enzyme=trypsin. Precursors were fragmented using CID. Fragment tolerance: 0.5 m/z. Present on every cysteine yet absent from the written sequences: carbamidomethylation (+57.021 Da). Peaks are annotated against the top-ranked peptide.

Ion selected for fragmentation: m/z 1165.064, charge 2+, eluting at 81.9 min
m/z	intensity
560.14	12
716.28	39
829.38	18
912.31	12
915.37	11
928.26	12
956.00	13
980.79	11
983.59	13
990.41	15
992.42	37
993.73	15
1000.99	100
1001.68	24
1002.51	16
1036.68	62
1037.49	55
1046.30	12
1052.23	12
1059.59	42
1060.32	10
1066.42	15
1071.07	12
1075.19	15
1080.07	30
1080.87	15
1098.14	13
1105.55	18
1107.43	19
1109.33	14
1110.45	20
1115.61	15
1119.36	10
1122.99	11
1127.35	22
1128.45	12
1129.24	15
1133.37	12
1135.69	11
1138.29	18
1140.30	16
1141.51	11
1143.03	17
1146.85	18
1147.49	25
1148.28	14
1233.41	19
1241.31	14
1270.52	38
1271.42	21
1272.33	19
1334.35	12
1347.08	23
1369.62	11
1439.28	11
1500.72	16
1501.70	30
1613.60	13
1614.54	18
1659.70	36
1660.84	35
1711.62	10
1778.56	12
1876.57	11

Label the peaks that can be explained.
y5 560.14
y8 +LGV 829.38
y9 +Y 992.42
y10 +D 1107.43
y11 +Y 1270.52
y12 +V 1369.62
y18 2+ 1036.68
y19 2+ +S 1080.07
b10 1059.59
y15-NH3 1711.62
y7 or b7 716.28
b14 or y14 1613.60
y11 13C 1271.42

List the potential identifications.
GISPVFDEDVYDYLGVENAVK, probability 99%